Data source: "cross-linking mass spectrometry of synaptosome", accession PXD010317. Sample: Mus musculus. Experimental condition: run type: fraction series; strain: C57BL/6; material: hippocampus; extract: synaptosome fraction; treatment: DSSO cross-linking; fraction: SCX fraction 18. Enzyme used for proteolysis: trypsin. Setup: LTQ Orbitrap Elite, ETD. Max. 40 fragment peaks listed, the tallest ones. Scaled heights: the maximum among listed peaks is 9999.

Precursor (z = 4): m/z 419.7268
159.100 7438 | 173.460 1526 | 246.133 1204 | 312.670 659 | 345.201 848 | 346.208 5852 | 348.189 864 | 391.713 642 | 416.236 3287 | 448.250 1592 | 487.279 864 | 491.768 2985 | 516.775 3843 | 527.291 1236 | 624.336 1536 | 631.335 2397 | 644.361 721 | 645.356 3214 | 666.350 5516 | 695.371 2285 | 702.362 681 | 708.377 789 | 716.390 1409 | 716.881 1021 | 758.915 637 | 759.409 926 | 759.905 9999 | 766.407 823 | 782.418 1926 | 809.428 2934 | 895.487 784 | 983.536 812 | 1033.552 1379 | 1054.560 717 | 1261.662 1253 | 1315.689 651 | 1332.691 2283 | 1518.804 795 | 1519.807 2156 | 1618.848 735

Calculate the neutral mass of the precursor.
In daltons, 1674.878, from (m/z − 1.00728) × 4.

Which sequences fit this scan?
QSLTPTHVTAAHAVSR (99%)

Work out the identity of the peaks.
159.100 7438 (z1) | 173.460 1526 (unassigned) | 246.133 1204 (z2) | 312.670 659 (z6 2+) | 345.201 848 (z3) | 346.208 5852 (c3) | 348.189 864 (z7 2+) | 391.713 642 (c7 2+) | 416.236 3287 (z4) | 448.250 1592 (z9 2+) | 487.279 864 (unassigned) | 491.768 2985 (c9 2+) | 516.775 3843 (z10 2+) | 527.291 1236 (c10 2+) | 624.336 1536 (z6) | 631.335 2397 (c12 2+) | 644.361 721 (unassigned) | 645.356 3214 (c6) | 666.350 5516 (z13 2+) | 695.371 2285 (z7) | 702.362 681 (unassigned) | 708.377 789 (unassigned) | 716.390 1409 (c14 2+) | 716.881 1021 (unassigned) | 758.915 637 (unassigned) | 759.409 926 (unassigned) | 759.905 9999 (c15 2+) | 766.407 823 (z15 2+) | 782.418 1926 (c7) | 809.428 2934 (unassigned) | 895.487 784 (z9) | 983.536 812 (unassigned) | 1033.552 1379 (z10+H) | 1054.560 717 (unassigned) | 1261.662 1253 (c12) | 1315.689 651 (unassigned) | 1332.691 2283 (c13) | 1518.804 795 (c15) | 1519.807 2156 (unassigned) | 1618.848 735 (unassigned)